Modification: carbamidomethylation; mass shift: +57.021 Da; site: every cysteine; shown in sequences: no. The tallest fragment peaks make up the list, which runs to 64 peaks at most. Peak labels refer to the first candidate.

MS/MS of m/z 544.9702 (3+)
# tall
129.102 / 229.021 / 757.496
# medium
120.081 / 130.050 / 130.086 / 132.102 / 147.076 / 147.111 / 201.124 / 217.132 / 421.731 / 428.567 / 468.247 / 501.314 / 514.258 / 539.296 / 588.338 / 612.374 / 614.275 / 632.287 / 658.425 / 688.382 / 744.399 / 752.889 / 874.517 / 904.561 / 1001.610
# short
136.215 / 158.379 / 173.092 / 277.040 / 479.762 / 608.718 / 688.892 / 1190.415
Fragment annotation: 120.081 [Imm-F]; 129.102 [y1-H2O]; 130.086 [y1-NH3]; 147.111 [y1]; 501.314 [y8++]; 539.296 [precursor-NH3+++]; 588.338 [y10++]; 614.275 [b6-H2O]; 632.287 [b6]; 658.425 [y5]; 688.382 [y12++]; 744.399 [y13-NH3++]; 752.889 [y13++]; 757.496 [y6]; 904.561 [y7]; 1001.610 [y8]
Best hit: KEAESSPFVERLLK (99%)
Mods: none
Elemental formula: C73H121N19O23
Calculated mass: 1631.8883 Da
Share of listed intensity explained: 60%
Cleavages seen: 8 of 13
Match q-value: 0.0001
Protein's organism: Homo sapiens
Measured neutral mass: 1631.889 Da
Residues the ladder does not order: A3-E4, E10-L13

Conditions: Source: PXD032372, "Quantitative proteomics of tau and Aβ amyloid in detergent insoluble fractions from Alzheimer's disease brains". Sample origin: Homo sapiens. Sample conditions: material: frontal cortex; clinical group: Alzheimer's disease. The digesting enzyme was Lys-N. The instrument in this experiment was Orbitrap Eclipse; ions were fragmented by HCD.